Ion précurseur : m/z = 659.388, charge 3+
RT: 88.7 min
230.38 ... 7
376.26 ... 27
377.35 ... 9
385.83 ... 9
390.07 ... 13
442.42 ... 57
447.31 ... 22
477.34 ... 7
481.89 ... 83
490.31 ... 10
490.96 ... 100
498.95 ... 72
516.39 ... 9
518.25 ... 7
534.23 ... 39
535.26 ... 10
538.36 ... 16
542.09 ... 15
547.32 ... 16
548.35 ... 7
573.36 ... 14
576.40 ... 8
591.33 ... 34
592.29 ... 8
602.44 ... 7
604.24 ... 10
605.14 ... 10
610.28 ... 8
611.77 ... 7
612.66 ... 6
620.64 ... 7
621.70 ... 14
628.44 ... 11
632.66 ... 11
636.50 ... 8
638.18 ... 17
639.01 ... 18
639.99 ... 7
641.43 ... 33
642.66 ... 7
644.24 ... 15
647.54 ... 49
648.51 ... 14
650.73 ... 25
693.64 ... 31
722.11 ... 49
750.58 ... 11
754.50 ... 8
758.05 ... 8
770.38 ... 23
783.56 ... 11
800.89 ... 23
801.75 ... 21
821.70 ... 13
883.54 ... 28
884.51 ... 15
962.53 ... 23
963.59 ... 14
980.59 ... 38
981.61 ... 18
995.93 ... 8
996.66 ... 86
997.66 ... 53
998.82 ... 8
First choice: [TMT6plex]-VGDK[Acetyl]VLLPEYGGTK[TMT6plex]
Confidence: very high
Modified residues: a TMT 6/10/11-plex tag on the N-terminus, acetylation on K4 and a TMT 6/10/11-plex tag on K14
Cleavages seen: 7 of 13
From protein: 10 kDa heat shock protein, mitochondrial (HSPE1, P61604)
Residues: 67-80
Measured neutral mass: 1975.142 Da
Order not shown by the fragments: V1-V5, P8-E9
Annotation: 376.26 y1 | 477.34 y2 | 534.23 y3 | 591.33 y4 | 754.50 y5 | 980.59 y7 | 490.96 y7^2+ | 604.24 y9^2+ | 770.38 b5 | 385.83 b5^2+ | 996.66 b7 | 498.95 b7^2+ | 611.77 b9^2+ | 693.64 b10^2+ | 722.11 b11^2+ | 750.58 b12^2+ | 800.89 b13^2+ | 516.39 y3-18 | 573.36 y4-18 | 442.42 b6^2+ or y6^2+ | 538.36 b8-18^2+ or y8-18^2+ | 547.32 y8^2+ or b8^2+ | 883.54 y6 or b6 | 377.35 y1 13C | 535.26 y3 13C | 592.29 y4 13C | 981.61 y7 13C | 997.66 b7 13C

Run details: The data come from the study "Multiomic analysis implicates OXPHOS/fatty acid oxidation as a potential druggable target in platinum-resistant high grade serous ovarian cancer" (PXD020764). Sampled organism(s): Homo sapiens. Recorded for this sample: material: cells; health: high grade serous ovarian cancer; extract: acetyl-lysine peptide enrichment (acetylome); multiplexed conditions: cell line pairs (platinum-sensitive and resistant), carboplatin 8 h, 24 h or vehicle, plus bridge channel. Cleaved with trypsin. Note that the data were acquired on Orbitrap Fusion with CID fragmentation. The fragment scans are low resolution (about ±0.5 m/z).